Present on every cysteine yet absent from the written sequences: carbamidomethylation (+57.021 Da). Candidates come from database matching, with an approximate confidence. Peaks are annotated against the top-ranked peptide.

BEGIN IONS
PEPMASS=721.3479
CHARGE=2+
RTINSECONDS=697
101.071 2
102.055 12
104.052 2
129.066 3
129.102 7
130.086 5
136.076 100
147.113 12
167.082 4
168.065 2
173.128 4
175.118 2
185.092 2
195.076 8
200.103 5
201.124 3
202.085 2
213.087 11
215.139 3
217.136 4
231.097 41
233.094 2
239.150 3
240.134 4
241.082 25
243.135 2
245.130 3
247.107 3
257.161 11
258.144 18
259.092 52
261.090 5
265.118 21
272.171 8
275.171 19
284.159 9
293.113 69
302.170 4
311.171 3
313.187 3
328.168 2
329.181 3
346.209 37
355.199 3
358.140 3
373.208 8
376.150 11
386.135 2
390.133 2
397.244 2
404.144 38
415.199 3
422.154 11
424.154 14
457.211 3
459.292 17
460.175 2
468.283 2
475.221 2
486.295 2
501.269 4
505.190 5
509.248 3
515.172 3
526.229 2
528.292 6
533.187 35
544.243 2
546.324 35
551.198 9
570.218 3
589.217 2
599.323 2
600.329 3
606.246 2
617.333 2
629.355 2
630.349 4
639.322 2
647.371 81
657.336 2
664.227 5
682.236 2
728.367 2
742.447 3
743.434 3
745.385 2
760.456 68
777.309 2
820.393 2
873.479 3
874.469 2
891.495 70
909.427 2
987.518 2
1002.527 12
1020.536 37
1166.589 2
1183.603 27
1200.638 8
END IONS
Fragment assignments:
- 147.113: y1 +K
- 275.171: y2 +Q
- 346.209: y3 +A
- 459.292: y4 +L
- 546.324: y5 +S
- 647.371: y6 +T
- 760.456: y7 +L
- 891.495: y8 +M
- 1020.536: y9 +E
- 1183.603: y10 +Y
- 259.092: b2 +EE
- 422.154: b3 +Y
- 551.198: b4 +E
- 682.236: b5 +M
- 129.102: y1-H2O
- 130.086: y1-NH3
- 257.161: y2-H2O
- 258.144: y2-NH3
- 329.181: y3-NH3
- 629.355: y6-H2O
- 630.349: y6-NH3
- 742.447: y7-H2O
- 743.434: y7-NH3
- 873.479: y8-H2O
- 874.469: y8-NH3
- 1002.527: y9-H2O
- 241.082: b2-H2O
- 404.144: b3-H2O
- 533.187: b4-H2O
- 664.227: b5-H2O
- 777.309: b6-H2O
- 102.055: a1
- 231.097: a2
- 173.128: internal-SL-CO
- 200.103: internal-AQ
- 201.124: internal-SL
- 215.139: internal-LT
- 217.136: internal-ML-CO
- 233.094: internal-EM-CO
- 245.130: internal-ML
- 261.090: internal-EM
- 265.118: internal-EY-CO
- 284.159: internal-LTS-H2O
- 293.113: internal-EY
- 302.170: internal-LTS
- 313.187: internal-LAQ
- 373.208: internal-TSLA
- 424.154: internal-YEM
- 475.221: internal-EMLT
- 101.071: imm(Q)
- 104.052: imm(M)
- 136.076: imm(Y)
Sequences that fit:
1. EEYEMLTSLAQK - 0.99
Modified residues: none; Calculated monoisotopic mass: 1440.6806 Da; Mass error: +0.4 ppm; Explained intensity: 86%; Backbone bonds with an ion: 10 of 11; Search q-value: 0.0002; Observed mass: 1440.681 Da; Residues whose order the peaks leave open: none

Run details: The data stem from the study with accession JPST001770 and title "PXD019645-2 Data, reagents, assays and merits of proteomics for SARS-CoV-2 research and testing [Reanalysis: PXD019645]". Proteins were digested with trypsin. The mass spectrometer used for acquisition was Orbitrap Fusion Lumos.